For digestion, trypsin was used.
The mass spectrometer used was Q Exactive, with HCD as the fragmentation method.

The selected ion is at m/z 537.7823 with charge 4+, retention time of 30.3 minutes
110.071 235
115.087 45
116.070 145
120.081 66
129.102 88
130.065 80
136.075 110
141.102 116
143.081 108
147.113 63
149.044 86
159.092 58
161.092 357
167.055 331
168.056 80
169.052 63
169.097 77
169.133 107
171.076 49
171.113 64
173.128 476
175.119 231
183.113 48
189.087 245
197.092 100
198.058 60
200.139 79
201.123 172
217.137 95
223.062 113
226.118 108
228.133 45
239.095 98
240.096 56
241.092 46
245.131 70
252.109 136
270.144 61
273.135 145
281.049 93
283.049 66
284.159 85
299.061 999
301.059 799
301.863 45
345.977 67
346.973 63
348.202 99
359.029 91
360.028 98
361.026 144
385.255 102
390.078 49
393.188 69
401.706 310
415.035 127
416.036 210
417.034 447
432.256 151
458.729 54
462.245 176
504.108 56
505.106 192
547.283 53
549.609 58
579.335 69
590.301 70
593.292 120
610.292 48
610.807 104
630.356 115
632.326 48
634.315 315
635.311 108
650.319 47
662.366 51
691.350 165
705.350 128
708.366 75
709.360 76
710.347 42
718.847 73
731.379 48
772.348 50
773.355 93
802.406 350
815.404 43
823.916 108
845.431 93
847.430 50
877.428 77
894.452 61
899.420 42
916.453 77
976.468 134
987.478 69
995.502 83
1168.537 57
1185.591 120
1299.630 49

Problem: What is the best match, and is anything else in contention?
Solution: TSLSLPLHNPTANPASDKER
Confidence in the match: 0.99

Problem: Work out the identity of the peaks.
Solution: [(110.071, "imm. H"), (161.092, "a2+"), (171.076, "b2-H2O+"), (175.119, "y1+"), (189.087, "b2+"), (270.144, "internal PTA"), (284.159, "b3-H2O+"), (348.202, "internal PLH"), (393.188, "y7-NH3++"), (401.706, "y7++"), (432.256, "y3+"), (458.729, "y8++"), (462.245, "internal PLHN"), (547.283, "y4+"), (549.609, "y15+++"), (593.292, "y11++"), (634.315, "y5+"), (650.319, "y12++"), (705.350, "y6+"), (718.847, "y13++"), (802.406, "y7+"), (815.404, "y15-NH3++"), (823.916, "y15++"), (899.420, "y8-NH3+"), (916.453, "y8+"), (987.478, "y9+"), (1185.591, "y11+"), (1299.630, "y12+")]

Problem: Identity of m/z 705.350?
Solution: m/z 705.350 corresponds to y6+, i.e. the last 6 residues (ASDKER), charge 1+.

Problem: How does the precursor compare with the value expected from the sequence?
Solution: Theory gives m/z 537.7816; the error is then +1.4 ppm.

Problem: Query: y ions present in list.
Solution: y1, y3, y4, y5, y6, y7, y8, y9, y11, y12, y13 and y15.

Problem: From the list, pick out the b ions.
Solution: b2.